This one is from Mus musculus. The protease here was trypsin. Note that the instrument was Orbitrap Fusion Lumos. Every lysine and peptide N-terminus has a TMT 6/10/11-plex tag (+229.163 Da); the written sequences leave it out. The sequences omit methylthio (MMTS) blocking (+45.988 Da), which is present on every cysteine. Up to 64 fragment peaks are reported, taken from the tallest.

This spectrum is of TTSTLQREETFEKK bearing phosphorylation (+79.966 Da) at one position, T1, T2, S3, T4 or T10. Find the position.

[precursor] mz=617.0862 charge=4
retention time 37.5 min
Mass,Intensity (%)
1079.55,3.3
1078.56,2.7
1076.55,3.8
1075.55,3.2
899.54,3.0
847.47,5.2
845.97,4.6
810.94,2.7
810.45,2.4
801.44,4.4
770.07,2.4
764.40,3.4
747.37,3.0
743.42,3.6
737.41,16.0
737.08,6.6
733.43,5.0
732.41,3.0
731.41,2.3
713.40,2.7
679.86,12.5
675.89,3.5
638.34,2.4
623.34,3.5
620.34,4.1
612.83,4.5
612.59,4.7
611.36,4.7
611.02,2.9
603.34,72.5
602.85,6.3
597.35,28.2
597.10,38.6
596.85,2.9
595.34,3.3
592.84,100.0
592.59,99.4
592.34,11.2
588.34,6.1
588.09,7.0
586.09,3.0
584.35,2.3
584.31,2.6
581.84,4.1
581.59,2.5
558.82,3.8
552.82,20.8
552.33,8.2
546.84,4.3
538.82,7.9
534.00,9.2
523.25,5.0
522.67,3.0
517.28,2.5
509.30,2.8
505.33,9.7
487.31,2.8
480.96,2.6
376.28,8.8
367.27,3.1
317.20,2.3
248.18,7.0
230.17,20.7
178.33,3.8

When tested against b(7)²⁺ at 509.30, b(4) at 620.34 and b(5) at 733.43, the placement at T10 holds and the placement at T4 does not. Placement on T10 fits b(7)²⁺ at 509.30, b(4) at 620.34 and b(5) at 733.43; placement on S3 does not. The site that agrees with b(7)²⁺ at 509.30, b(4) at 620.34 and b(5) at 733.43 is T10 and not T2. TTSTLQREET[Phospho]FEKK, modified at T10.

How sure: near certain
Matched peaks:
376.28	y(1)
367.27	y(2)²⁺
505.33	y(4)²⁺
620.34	b(4)
733.43	b(5)
509.30	b(7)²⁺
638.34	b(9)²⁺
546.84	y(5)-H3PO4²⁺
611.36	y(6)-H3PO4²⁺
675.89	y(7)-H3PO4²⁺
679.86	b(10)-H3PO4²⁺
592.59	precursor-H3PO4⁴⁺
612.59	precursor-H2O⁴⁺
612.83	precursor-NH3⁴⁺
230.17	tag ion
592.84	precursor-H3PO4⁴⁺ 13C